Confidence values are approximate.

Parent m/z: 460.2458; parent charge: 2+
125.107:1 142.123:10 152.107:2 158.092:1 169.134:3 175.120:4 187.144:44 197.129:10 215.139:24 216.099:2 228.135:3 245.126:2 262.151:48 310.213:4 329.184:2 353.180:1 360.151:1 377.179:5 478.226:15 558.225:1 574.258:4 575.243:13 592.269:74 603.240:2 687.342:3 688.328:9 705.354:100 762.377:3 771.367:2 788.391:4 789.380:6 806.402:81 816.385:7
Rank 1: ITINTDSR
Confidence: 0.99
Modifications: none
Elemental formula: C37H66N12O15
Calculated mass: 918.4771 Da
Mass error: -0.0 ppm
Matched intensity: 94%
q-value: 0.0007
Protein's organism: Trichoplusia ni
Annotation: 705.354: y6, 806.402: y7, 592.269: y5, 262.151: y2, 187.144: a2, 215.139: b2, 478.226: y4, 575.243: y5-NH3, 197.129: b2-H2O, 688.328: y6-NH3, 789.380: y7-NH3, 377.179: y3, 788.391: y7-H2O, 574.258: y5-H2O, 175.120: y1, 310.213: b3-H2O, 228.135: int(IN), 687.342: y6-H2O, 245.126: y2-NH3, 329.184: int(TIN), 216.099: int(NT), 353.180: y6^2, 360.151: y3-NH3, 158.092: y1-NH3

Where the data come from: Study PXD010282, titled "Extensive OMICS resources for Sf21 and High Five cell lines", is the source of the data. The study covers Spodoptera frugiperda and Trichoplusia ni. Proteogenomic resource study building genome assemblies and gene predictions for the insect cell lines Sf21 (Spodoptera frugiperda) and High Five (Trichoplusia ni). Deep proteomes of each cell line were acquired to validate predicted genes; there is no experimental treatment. Experimental condition: strain: High Five; material: cells; extract: tryptic peptides, high pH reversed-phase prefractionated; method: MaxQuant Andromeda peak list, HCD FTMS. The protein sample was treated with trypsin for digestion. Fragment m/z values are singly charged equivalents where a charge could be assigned, and as recorded otherwise.